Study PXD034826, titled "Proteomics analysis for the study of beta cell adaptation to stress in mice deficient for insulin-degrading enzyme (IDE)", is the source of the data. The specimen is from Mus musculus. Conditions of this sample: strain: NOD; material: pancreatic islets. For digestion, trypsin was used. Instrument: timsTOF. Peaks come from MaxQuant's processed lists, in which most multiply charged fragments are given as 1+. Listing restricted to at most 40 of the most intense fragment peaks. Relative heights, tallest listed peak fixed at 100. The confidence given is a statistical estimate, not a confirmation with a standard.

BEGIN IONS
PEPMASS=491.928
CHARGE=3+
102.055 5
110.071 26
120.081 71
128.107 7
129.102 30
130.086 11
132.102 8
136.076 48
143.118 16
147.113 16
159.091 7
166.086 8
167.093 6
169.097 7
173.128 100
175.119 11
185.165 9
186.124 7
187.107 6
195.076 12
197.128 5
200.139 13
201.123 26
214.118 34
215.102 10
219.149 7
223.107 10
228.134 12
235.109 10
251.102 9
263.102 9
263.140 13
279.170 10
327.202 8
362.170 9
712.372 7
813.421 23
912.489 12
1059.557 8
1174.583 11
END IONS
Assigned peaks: {"147.113": "y1", "712.372": "y6", "813.421": "y7", "912.489": "y8", "1059.557": "y9", "1174.583": "y10", "201.123": "b2", "129.102": "y1-18", "130.086": "y1-17", "173.128": "a2", "187.107": "internal VD-28", "200.139": "internal NI-28", "215.102": "internal VD", "228.134": "internal NI", "235.109": "internal DF-28", "263.102": "internal DF", "362.170": "internal VDF", "110.071": "imm(H)", "120.081": "imm(F)"}
Peptide call: SIVDFVTSH(cam)GNIK 70% / another sequence or form 30%
Observed mass: 1472.762 Da